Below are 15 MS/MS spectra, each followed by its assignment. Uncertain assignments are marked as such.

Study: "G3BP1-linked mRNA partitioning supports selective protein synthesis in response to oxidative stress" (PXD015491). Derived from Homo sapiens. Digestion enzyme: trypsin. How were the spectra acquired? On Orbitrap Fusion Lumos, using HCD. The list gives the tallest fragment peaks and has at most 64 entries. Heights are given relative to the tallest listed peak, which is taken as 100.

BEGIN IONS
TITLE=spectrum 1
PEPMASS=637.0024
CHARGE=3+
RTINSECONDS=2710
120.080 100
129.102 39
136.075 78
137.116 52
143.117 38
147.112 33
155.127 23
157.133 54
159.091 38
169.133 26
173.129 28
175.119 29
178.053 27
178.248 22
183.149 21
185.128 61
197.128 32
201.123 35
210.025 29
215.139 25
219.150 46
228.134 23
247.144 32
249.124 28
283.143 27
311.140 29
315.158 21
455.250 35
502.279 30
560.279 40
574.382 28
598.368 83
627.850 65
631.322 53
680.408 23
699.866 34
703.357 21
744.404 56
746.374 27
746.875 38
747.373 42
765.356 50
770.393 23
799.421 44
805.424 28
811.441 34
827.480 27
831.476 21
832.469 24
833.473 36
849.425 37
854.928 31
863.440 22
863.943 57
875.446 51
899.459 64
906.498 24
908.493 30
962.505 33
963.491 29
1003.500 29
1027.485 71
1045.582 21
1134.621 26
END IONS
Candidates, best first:
* AGK[+8.0142]PVIC[+57.0215]ATQMLESM[+15.9949]IK[+8.0142] (90%)
PTMs: a heavy SILAC label on K3, carbamidomethylation on C7, oxidation on M15 and a heavy SILAC label on K17
Elemental formula: C68[13C]12H141N17[15N]4O25S3
Cleavages seen: 7 of 16
Fragment matches:
* 744.404 = y6
* 631.322 = y5
* 137.116 = y1-H2O
* 875.446 = y7
* 502.279 = y4
* 1003.500 = y8
* 574.382 = b6
* 906.498 = b9
* 680.408 = y6-CH4SO
* 155.127 = y1

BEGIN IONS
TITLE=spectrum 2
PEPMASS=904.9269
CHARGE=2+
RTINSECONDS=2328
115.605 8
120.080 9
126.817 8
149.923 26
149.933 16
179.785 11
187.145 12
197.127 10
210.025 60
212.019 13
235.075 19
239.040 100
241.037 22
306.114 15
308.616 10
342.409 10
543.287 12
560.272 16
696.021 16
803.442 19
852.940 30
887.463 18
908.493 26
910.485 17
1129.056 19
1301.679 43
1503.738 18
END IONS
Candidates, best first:
* M[+15.9949]SASDPNSSIFLTDTAK[+8.0142] (90%)
PTMs: oxidation on M1 and a heavy SILAC label on K17
Elemental formula: C69[13C]6H121N17[15N]2O30S
Cleavages seen: 5 of 16
Fragment matches:
* 1301.679 = y12
* 235.075 = b2
* 803.442 = y7
* 1503.738 = y14
* 306.114 = b3
* 543.287 = y5
* 120.080 = imm(F)

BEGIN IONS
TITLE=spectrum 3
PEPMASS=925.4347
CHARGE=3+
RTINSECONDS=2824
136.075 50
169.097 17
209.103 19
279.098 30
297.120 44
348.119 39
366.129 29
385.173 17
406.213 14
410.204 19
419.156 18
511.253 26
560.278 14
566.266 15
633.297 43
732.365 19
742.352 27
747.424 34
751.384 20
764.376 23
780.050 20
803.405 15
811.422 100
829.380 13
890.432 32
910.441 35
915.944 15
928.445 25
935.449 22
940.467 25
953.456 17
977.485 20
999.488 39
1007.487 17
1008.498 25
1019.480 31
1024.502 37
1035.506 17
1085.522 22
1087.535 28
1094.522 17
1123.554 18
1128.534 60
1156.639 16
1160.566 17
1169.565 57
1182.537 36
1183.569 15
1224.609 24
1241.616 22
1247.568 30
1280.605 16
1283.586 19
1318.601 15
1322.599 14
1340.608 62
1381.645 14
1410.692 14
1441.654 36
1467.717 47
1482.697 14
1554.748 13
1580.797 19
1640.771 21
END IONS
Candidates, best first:
* AYHEQLSVAEITNAC[+57.0215]FEPANQM[+15.9949]VK[+8.0142] (90%)
PTMs: carbamidomethylation on C15, oxidation on M22 and a heavy SILAC label on K24
Elemental formula: C113[13C]6H184N30[15N]2O40S2
Cleavages seen: 11 of 23
Fragment matches:
* 811.422 = y7
* 1128.534 = b10
* 136.075 = imm(Y)
* 999.488 = b9
* 910.441 = b8-H2O
* 747.424 = y7-CH4SO
* 1247.568 = y10
* 1087.535 = y9
* 742.352 = b6
* 940.467 = y8
* 928.445 = b8
* 764.376 = b14++
* 1241.616 = b11
* 1183.569 = y10-CH4SO
* 1318.601 = y11
* 406.213 = y7++
* 829.380 = b7

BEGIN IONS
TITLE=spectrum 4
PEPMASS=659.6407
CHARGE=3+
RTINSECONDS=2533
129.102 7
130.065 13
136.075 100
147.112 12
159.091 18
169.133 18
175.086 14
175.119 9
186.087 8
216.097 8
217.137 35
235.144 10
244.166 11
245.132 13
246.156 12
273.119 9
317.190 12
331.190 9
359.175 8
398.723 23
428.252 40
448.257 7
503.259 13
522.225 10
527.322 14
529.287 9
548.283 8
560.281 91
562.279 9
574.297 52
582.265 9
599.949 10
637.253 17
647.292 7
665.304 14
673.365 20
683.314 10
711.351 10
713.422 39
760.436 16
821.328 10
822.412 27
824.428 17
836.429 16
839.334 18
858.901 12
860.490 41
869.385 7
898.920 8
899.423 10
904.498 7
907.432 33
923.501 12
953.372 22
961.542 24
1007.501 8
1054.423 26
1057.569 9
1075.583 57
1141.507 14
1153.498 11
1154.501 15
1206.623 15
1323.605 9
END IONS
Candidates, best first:
* YPIEHGIITNW[+15.9949]DDMEK (90%)
PTMs: oxidation on W11
Elemental formula: C88H129N21O29S
Cleavages seen: 9 of 15
Fragment matches:
* 136.075 = imm(Y)
* 907.432 = y15++
* 1054.423 = y8
* 953.372 = y7
* 839.334 = y6
* 159.091 = imm(W)
* 637.253 = y5
* 503.259 = b4
* 858.901 = y14++
* 147.112 = y1
* 923.501 = b8
* 821.328 = y6-H2O
* 522.225 = y4
* 899.423 = y15-NH3++ isotope
* 898.920 = y15-NH3++
* 129.102 = y1-H2O

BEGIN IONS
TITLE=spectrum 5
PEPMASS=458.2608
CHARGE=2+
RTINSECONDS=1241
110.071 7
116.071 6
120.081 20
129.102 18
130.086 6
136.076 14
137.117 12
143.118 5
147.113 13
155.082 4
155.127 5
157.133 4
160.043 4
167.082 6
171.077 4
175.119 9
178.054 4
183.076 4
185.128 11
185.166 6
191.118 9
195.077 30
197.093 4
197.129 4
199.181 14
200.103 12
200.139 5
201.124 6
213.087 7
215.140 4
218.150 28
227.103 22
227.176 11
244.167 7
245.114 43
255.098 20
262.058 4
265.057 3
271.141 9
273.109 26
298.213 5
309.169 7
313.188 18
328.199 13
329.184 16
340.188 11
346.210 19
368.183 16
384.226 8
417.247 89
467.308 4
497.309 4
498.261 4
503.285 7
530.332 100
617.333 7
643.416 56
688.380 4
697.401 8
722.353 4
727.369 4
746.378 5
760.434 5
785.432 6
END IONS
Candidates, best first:
* EE[+14.0157]ILAQAK (45%)
* E[+14.0157]EILAQAK (45%)
Fragment matches under the best match:
* 530.332 = y5
* 417.247 = y4
* 643.416 = y6
* 245.114 = a2
* 218.150 = y2
* 273.109 = b2
* 255.098 = b2-H2O
* 346.210 = y3
* 129.102 = y1-H2O
* 313.188 = internal LAQ
* 368.183 = b3-H2O
* 329.184 = y3-NH3
* 199.181 = internal IL-CO
* 147.113 = y1
* 328.199 = y3-H2O
* 200.103 = internal AQ
* 227.176 = internal IL
* 185.128 = internal LA
* 271.141 = internal AQA
* 384.226 = internal LAQA
* 201.124 = y2-NH3
* 130.086 = y1-NH3
* 200.139 = y2-H2O
* 298.213 = internal ILA
* 157.133 = internal LA-CO

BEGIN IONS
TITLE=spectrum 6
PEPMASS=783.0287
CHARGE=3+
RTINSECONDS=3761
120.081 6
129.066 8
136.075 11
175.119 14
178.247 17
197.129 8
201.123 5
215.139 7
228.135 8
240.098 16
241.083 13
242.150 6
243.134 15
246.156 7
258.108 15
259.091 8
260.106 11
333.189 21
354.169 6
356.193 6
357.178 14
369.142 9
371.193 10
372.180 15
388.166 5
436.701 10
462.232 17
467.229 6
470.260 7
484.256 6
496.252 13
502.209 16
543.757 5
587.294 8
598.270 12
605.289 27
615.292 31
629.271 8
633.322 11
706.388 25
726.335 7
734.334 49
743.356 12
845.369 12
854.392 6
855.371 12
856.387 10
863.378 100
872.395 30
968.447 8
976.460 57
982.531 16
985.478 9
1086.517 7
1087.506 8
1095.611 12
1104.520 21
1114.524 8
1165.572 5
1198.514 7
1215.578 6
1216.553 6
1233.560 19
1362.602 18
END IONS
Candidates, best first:
* MQQNIQELEEQLEEE[+14.0157]ESAR (85%)
PTMs: methylation on E15
Elemental formula: C95H155N27O40S
Cleavages seen: 17 of 18
Fragment matches:
* 863.378 = y7
* 976.460 = y8
* 734.334 = y6
* 615.292 = b5
* 872.395 = b7
* 605.289 = y5
* 1104.520 = y9
* 333.189 = y3
* 1233.560 = y10
* 1362.602 = y11
* 462.232 = y4
* 502.209 = b4
* 240.098 = internal QE-H2O
* 258.108 = internal QE
* 372.180 = internal ELE
* 243.134 = internal EL
* 175.119 = y1
* 241.083 = internal EE-H2O
* 598.270 = b5-NH3
* 845.369 = y7-H2O
* 743.356 = b6
* 855.371 = b7-NH3
* 260.106 = b2
* 371.193 = internal IQE
* 985.478 = b8
* 259.091 = internal EE
* 587.294 = a5
* 968.447 = b8-NH3
* 1114.524 = b9
* 228.135 = internal NI
* 1086.517 = y9-H2O
* 215.139 = internal EL-CO
* 246.156 = y2
* 242.150 = internal IQ
* 854.392 = b7-H2O
* 356.193 = internal QNI
* 354.169 = internal ELE-H2O
* 484.256 = internal QQNI
* 388.166 = b3
* 543.757 = y9-H2O++

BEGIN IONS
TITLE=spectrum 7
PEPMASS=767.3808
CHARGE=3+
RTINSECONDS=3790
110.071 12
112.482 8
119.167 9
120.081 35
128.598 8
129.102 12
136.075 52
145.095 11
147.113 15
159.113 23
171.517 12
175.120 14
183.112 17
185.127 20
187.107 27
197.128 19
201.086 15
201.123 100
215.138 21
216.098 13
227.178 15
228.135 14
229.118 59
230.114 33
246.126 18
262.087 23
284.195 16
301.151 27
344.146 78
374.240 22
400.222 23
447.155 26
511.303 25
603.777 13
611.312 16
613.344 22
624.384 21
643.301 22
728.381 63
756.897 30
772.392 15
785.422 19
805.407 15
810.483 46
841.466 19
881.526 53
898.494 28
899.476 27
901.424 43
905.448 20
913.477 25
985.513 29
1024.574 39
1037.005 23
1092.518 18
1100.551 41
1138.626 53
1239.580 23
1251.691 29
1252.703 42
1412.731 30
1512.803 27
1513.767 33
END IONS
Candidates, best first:
* VEDMAELTC[+57.0215]LNE[+14.0157]ASVLHNLK (90%)
PTMs: carbamidomethylation on C9 and methylation on E12
Elemental formula: C97H162N26O34S2
Cleavages seen: 12 of 19
Fragment matches:
* 201.123 = a2
* 344.146 = b3
* 229.118 = b2
* 881.526 = y8
* 1138.626 = y10
* 810.483 = y7
* 1024.574 = y9
* 756.897 = y13++
* 1512.803 = y13
* 447.155 = internal EDMA
* 913.477 = y16++
* 511.303 = y4
* 374.240 = y3
* 624.384 = y5
* 1092.518 = y19-NH3++
* 147.113 = y1
* 110.071 = imm(H)
* 129.102 = y1-H2O

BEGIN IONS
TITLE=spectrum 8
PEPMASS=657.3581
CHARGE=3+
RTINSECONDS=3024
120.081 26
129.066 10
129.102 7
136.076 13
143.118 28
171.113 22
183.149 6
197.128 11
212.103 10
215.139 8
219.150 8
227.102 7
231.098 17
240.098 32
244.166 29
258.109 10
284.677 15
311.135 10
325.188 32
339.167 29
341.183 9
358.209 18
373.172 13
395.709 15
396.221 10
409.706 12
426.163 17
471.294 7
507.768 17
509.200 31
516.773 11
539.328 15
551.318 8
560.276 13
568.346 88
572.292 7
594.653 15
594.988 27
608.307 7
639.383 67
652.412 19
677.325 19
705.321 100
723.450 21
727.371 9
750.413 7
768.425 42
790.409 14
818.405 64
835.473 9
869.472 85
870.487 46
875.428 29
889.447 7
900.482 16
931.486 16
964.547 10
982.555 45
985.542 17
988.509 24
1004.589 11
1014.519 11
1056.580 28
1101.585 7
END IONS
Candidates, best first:
* VAPEEH[+15.9949]PVLLTEAPLNPK (55%)
* VAP[+15.9949]EEHPVLLTEAPLNPK (10%)
* VAPEEHP[+15.9949]VLLTEAPLNPK (10%)
Fragment matches under the best match:
* 705.321 = internal PEEH[+15.9949]PV
* 568.346 = y5
* 869.472 = y8
* 639.383 = y6
* 982.555 = y9
* 768.425 = y7
* 325.188 = internal PLN
* 509.200 = internal PEEH[+15.9949]
* 244.166 = y2
* 875.428 = b8
* 143.118 = a2
* 988.509 = b9
* 171.113 = b2
* 358.209 = y3
* 231.098 = internal TE
* 900.482 = y16++
* 284.677 = y5++
* 197.128 = internal PV
* 212.103 = internal NP
* 964.547 = y9-H2O
* 341.183 = y3-NH3
* 551.318 = y5-NH3
* 215.139 = internal LT
* 129.102 = y1-H2O
* 227.102 = internal PE
* 1101.585 = b10
* 750.413 = y7-H2O
* 471.294 = y4

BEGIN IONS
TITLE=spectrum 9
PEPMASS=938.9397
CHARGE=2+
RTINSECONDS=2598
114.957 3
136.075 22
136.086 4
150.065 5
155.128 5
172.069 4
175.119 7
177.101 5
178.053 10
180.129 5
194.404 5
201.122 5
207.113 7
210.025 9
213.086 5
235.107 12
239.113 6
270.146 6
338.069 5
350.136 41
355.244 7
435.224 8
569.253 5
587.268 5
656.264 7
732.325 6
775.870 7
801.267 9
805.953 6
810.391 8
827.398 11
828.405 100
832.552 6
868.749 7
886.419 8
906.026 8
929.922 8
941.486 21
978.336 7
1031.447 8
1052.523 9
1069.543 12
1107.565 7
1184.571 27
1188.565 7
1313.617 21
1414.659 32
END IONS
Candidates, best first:
* YADLTEDQLPSC[+57.0215]ESLK[+8.0142] (99%)
PTMs: carbamidomethylation on C12 and a heavy SILAC label on K16
Elemental formula: C73[13C]6H125N17[15N]2O31S
Cleavages seen: 10 of 15
Fragment matches:
* 828.405 = y7
* 350.136 = b3
* 1414.659 = y12
* 1184.571 = y10
* 136.075 = imm(Y)
* 941.486 = y8
* 1313.617 = y11
* 235.107 = b2
* 1069.543 = y9
* 1052.523 = y9-NH3
* 810.391 = y7-H2O
* 355.244 = y3
* 207.113 = a2
* 155.128 = y1
* 201.122 = internal SL

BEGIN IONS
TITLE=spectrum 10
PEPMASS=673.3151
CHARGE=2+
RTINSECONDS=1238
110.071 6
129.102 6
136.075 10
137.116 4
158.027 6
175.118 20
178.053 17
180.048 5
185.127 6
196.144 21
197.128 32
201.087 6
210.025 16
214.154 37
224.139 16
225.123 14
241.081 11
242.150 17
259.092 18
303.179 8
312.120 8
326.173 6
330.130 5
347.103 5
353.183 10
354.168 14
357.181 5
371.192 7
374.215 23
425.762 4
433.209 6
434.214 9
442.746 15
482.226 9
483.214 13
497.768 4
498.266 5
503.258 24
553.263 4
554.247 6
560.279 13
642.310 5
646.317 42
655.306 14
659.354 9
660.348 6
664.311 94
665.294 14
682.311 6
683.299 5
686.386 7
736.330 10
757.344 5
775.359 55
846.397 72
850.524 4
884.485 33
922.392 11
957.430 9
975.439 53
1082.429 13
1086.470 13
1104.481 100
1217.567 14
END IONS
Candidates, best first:
* QLEEAEE[+14.0157]EAQR (85%)
PTMs: methylation on E7
Elemental formula: C54H88N16O24
Cleavages seen: 10 of 10
Fragment matches:
* 1104.481 = y9
* 664.311 = p-H2O++
* 846.397 = y7
* 775.359 = y6
* 975.439 = y8
* 646.317 = y5
* 214.154 = a2
* 503.258 = y4
* 374.215 = y3
* 175.118 = y1
* 259.092 = internal EE
* 242.150 = b2
* 224.139 = b2-H2O
* 225.123 = b2-NH3
* 354.168 = b3-NH3
* 1217.567 = y10
* 483.214 = b4-NH3
* 1086.470 = y9-H2O
* 241.081 = internal EE-H2O
* 353.183 = b3-H2O
* 957.430 = y8-H2O
* 482.226 = b4-H2O
* 303.179 = y2
* 312.120 = internal EEA-H2O
* 371.192 = b3
* 682.311 = b6-H2O
* 554.247 = b5-NH3
* 201.087 = internal EA
* 757.344 = y6-H2O
* 330.130 = internal EEA
* 553.263 = b5-H2O

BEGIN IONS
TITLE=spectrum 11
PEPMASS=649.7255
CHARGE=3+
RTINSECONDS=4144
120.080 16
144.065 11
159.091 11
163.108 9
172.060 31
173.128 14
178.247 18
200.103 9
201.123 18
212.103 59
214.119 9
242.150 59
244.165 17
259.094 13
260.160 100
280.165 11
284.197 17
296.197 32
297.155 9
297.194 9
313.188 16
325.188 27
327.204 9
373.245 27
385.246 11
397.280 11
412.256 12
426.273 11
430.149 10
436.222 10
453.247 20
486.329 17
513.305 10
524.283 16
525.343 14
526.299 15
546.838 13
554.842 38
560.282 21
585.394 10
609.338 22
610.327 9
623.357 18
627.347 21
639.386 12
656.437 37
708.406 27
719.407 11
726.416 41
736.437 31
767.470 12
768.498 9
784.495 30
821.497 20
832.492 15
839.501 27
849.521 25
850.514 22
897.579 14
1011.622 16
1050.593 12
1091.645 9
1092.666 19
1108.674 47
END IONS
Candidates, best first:
* VTIAQGGVLPNIQAVLLP[+15.9949]K (75%)
Fragment matches:
* 260.160 = y2
* 212.103 = internal PN
* 242.150 = y2-H2O
* 1108.674 = y10
* 726.416 = b8
* 554.842 = y10++
* 656.437 = y6
* 296.197 = b3-H2O
* 784.495 = y7
* 373.245 = y3
* 325.188 = internal LPN
* 839.501 = b9
* 708.406 = b8-H2O
* 609.338 = b7-H2O
* 627.347 = b7
* 821.497 = b9-H2O
* 453.247 = internal PNIQ
* 201.123 = b2
* 623.357 = internal PNIQAV
* 284.197 = internal AVL
* 486.329 = y4
* 524.283 = internal PNIQA
* 1011.622 = y9
* 313.188 = internal IAQ
* 897.579 = y8
* 173.128 = a2
* 1050.593 = b11
* 767.470 = y7-NH3
* 412.256 = internal IQAV
* 385.246 = b4
* 397.280 = internal AVLL
* 585.394 = y5
* 513.305 = b5
* 610.327 = b7-NH3
* 200.103 = internal AQ
* 1091.645 = y10-NH3
* 327.204 = internal GGVL
* 214.119 = internal GGV

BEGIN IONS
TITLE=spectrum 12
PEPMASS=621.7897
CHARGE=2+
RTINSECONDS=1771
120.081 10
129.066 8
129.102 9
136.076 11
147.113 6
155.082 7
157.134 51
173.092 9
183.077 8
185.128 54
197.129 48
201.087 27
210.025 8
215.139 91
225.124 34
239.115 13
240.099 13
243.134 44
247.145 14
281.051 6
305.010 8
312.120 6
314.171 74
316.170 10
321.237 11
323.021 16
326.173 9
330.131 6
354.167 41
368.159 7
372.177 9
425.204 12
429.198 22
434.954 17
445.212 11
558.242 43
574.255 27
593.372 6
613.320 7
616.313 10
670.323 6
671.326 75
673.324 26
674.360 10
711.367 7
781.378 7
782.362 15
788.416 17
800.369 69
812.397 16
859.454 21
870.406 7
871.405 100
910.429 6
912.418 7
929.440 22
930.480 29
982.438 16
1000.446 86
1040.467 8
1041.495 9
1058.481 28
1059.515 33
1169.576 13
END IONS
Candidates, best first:
* ELEAELEDER[+10.0083] (99%)
PTMs: a heavy SILAC label on R10
Elemental formula: C44[13C]6H81N9[15N]4O23
Cleavages seen: 8 of 9
Fragment matches:
* 871.405 = y7
* 215.139 = a2
* 1000.446 = y8
* 671.326 = y5
* 314.171 = y2
* 800.369 = y6
* 185.128 = y1
* 243.134 = b2
* 558.242 = y4
* 354.167 = b3-H2O
* 225.124 = b2-H2O
* 201.087 = internal EA
* 429.198 = y3
* 982.438 = y8-H2O
* 782.362 = y6-H2O
* 425.204 = b4-H2O
* 372.177 = b3
* 173.092 = internal EA-CO
* 183.077 = internal EA-H2O
* 312.120 = internal EAE-H2O
* 330.131 = internal EAE

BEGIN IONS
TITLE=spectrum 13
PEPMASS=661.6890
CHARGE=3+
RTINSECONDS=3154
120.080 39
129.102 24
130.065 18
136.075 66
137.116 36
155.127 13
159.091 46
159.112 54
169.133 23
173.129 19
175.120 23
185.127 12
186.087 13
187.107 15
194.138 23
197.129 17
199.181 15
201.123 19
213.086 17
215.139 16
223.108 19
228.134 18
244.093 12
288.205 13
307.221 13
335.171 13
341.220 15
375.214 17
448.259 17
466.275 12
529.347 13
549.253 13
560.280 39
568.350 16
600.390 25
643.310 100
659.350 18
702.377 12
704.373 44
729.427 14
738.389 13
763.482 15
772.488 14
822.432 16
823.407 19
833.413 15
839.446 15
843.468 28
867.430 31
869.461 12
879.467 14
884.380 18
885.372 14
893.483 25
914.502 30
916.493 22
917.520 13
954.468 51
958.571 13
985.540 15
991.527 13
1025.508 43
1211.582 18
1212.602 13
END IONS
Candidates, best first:
* GK[+8.0142]LPGPTLWASYSLEYGK[+8.0142] (99%)
PTMs: a heavy SILAC label on K2 and a heavy SILAC label on K18
Elemental formula: C81[13C]12H139N17[15N]4O26
Cleavages seen: 9 of 17
Fragment matches:
* 136.075 = imm(Y)
* 954.468 = y8
* 159.091 = imm(W)
* 704.373 = y6
* 1025.508 = y9
* 137.116 = y1-H2O
* 867.430 = y7
* 194.138 = b2
* 1211.582 = y10
* 375.214 = y3
* 772.488 = b8
* 307.221 = b3
* 155.127 = y1
* 958.571 = b9

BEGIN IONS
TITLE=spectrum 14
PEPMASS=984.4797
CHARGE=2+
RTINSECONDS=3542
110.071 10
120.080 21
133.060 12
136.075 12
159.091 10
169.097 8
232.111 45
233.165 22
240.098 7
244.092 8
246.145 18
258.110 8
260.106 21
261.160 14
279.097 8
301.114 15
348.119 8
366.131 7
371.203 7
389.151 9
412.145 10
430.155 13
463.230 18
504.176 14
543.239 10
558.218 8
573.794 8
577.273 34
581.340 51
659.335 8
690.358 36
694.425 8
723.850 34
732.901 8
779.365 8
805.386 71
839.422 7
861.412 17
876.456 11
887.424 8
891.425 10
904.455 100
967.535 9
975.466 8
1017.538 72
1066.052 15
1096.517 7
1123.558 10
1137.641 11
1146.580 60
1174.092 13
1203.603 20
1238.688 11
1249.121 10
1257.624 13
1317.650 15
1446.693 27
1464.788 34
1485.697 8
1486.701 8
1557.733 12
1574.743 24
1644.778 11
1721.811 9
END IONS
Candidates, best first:
* C[+57.0215]VEDPETGLC[+57.0215]LLPLTDK[+8.0142] (99%)
PTMs: carbamidomethylation on C1, carbamidomethylation on C10 and a heavy SILAC label on K17
Elemental formula: C77[13C]6H138N18[15N]2O30S2
Cleavages seen: 10 of 16
Fragment matches:
* 904.455 = y16++
* 581.340 = y5
* 232.111 = a2
* 1464.788 = y13
* 260.106 = b2
* 504.176 = b4
* 1137.641 = y10
* 1238.688 = y11
* 967.535 = y8
* 389.151 = b3
* 975.466 = p-H2O++
* 732.901 = y13++
* 694.425 = y6
* 371.203 = y3

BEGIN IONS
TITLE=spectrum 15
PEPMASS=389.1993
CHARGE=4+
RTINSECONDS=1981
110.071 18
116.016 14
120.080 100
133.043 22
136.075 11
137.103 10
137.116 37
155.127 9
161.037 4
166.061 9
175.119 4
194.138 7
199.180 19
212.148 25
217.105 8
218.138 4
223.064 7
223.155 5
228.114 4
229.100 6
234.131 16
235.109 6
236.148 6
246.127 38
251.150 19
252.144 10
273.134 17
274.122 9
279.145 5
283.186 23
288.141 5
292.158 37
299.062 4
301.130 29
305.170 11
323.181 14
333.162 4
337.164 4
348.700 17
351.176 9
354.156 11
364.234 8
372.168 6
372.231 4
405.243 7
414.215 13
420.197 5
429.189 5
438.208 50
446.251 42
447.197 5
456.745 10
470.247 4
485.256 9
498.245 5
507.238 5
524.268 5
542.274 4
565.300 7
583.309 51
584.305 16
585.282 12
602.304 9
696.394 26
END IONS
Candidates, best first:
* DK[+8.0142]ADFC[+57.0215]IIHYAGK[+8.0142] (99%)
PTMs: a heavy SILAC label on K2, carbamidomethylation on C6 and a heavy SILAC label on K13
Elemental formula: C57[13C]12H104N14[15N]4O20S
Cleavages seen: 11 of 12
Fragment matches:
* 120.080 = imm(F)
* 583.309 = y5
* 438.208 = b4
* 446.251 = y4
* 246.127 = internal C[+57.0215]I-CO
* 137.116 = y1-H2O
* 292.158 = y5++
* 301.130 = internal HY
* 696.394 = y6
* 212.148 = y2
* 283.186 = y3
* 133.043 = imm(C(cam))
* 251.150 = internal IH
* 110.071 = imm(H)
* 348.700 = y6++
* 273.134 = internal HY-CO
* 234.131 = b2-H2O
* 323.181 = b3
* 414.215 = internal IHY
* 585.282 = b5
* 136.075 = imm(Y)
* 305.170 = b3-H2O
* 252.144 = b2
* 274.122 = internal C[+57.0215]I
* 155.127 = y1
* 485.256 = y8++
* 364.234 = internal IIH
* 194.138 = y2-H2O
* 405.243 = y7++
* 372.168 = internal HYA
* 235.109 = internal YA
* 420.197 = b4-H2O
* 429.189 = internal HYAG
* 524.268 = internal C[+57.0215]IIH
* 223.155 = internal IH-CO
* 470.247 = internal K[+8.0142]ADF